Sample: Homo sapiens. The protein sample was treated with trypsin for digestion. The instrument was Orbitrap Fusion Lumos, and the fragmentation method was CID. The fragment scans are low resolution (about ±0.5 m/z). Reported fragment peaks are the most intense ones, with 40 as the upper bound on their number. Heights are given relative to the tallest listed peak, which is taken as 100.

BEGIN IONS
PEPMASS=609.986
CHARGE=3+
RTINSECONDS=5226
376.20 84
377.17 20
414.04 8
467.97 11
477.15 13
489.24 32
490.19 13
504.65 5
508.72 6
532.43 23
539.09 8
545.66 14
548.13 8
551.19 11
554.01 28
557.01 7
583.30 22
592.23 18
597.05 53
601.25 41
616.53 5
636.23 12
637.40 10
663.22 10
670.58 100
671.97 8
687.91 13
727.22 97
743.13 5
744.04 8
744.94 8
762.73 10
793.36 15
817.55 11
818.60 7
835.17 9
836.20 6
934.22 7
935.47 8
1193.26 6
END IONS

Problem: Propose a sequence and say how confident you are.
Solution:
#1 [TMT6plex]-EDTMEVEEFLK[TMT6plex] (confidence 0.99)

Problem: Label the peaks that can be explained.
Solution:
mz,ion
376.20,y1
489.24,y2
636.23,y3
835.17,b5
934.22,b6
467.97,b6++
532.43,b7++
597.05,b8++
670.58,b9++
727.22,b10++
557.01,b3-H2O
377.17,y1 isotope
490.19,y2 isotope
836.20,b5 isotope